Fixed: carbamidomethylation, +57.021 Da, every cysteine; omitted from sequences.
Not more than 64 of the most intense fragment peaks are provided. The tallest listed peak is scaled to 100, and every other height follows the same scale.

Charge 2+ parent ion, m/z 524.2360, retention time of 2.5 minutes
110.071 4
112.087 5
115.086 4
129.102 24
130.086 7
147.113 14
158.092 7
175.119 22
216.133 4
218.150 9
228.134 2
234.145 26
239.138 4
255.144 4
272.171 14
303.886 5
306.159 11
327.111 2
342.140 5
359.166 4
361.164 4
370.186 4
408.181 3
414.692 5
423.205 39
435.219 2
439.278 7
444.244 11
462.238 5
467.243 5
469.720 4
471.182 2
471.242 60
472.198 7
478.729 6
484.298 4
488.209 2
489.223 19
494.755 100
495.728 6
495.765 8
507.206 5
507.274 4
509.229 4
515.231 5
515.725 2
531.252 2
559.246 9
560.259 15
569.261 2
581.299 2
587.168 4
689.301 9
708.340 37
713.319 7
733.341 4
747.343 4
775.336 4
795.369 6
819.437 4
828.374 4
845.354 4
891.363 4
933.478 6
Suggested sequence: SDREAPGCR
Certainty: near certain
Molecular formula: C39H66N16O16S | Monoisotopic mass: 1046.4563 Da | Bond coverage: 6 of 8 | From protein: Vacuolar protein sorting-associated protein 11 homolog (VPS11, Q9H270) | Position in protein: 579-587 | Species: Homo sapiens | Precursor neutral mass: 1046.457 Da
Annotated peaks: {"423.205": "y7(2+)", "175.119": "y1", "489.223": "y4", "560.259": "y5", "689.301": "y6", "559.246": "b5", "713.319": "b7", "472.198": "y4-17", "158.092": "y1-17", "112.087": "immonium R-17", "414.692": "y7-17(2+)", "515.231": "precursor-18(2+)", "342.140": "b3-17", "828.374": "y7-17", "359.166": "b3", "471.182": "b4-17", "488.209": "b4", "515.725": "precursor-17(2+)", "531.252": "a5"}

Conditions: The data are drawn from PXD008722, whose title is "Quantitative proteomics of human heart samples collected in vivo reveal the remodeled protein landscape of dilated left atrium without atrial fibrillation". Species of origin: Homo sapiens. Experimental condition: material: right atrium biopsy; clinical group: mitral valve regurgitation; fraction: 3. The sample was digested using trypsin. The instrument in this experiment was Q Exactive; ions were fragmented by HCD.